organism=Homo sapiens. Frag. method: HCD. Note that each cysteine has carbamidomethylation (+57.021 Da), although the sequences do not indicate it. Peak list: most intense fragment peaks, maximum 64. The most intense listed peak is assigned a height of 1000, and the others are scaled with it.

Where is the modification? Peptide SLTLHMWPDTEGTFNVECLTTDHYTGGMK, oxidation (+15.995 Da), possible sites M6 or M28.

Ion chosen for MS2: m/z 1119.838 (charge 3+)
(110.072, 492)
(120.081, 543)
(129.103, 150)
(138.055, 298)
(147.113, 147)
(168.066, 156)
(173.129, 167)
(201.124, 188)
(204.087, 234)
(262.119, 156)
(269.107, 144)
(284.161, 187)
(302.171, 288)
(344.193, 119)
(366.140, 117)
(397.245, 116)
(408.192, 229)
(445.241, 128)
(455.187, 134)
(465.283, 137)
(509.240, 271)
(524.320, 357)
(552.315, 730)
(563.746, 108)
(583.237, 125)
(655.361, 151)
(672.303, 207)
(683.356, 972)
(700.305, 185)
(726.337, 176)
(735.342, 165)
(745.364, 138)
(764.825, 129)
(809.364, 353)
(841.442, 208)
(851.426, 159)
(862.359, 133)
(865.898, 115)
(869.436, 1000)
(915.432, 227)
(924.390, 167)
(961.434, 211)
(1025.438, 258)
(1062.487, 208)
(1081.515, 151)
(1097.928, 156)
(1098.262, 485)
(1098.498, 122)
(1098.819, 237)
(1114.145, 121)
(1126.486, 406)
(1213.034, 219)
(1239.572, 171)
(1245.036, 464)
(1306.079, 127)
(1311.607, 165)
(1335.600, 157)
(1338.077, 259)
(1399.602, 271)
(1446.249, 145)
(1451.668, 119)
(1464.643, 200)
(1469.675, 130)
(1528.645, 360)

Ion(s) b6 at 683.356, b7 at 869.436 and y22 2+ at 1245.036: match for M28, no match for M6. The modification is on M28: SLTLHMWPDTEGTFNVECLTTDHYTGGM[Oxidation]K.

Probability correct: 99%
Peak assignments:
110.07 imm(H)
120.08 imm(F)
129.10 y1-H2O
147.11 y1
173.13 a2
201.12 b2
262.12 int. FN
269.11 int. HM
284.16 b3-H2O
302.17 b3
344.19 y4-CH4SO
397.25 b4-H2O
408.19 y4
445.24 y5-CH4SO
455.19 int. HMW
465.28 int. LTLH
509.24 y5
524.32 a5
552.32 b5
563.75 y10 2+
655.36 a6
672.30 y6
683.36 b6
700.31 y12 2+
726.34 b13-H2O 2+
735.34 b13 2+
745.36 y7-CH4SO
764.83 y13 2+
809.36 y7
841.44 a7
851.43 b7-H2O
865.90 b15 2+
869.44 b7
915.43 b16 2+
924.39 y8
961.43 y9-CH4SO
1025.44 y9
1062.49 y10-CH4SO
1081.52 b9
1098.50 prec-CH4SO 3+
1126.49 y10
1213.03 y22-CH4SO 2+
1239.57 y11
1245.04 y22 2+
1306.08 y23-CH4SO 2+
1311.61 b11
1335.60 y12-CH4SO
1338.08 y23 2+
1399.60 y12
1451.67 b13-H2O
1464.64 y13-CH4SO
1469.68 b13
1528.65 y13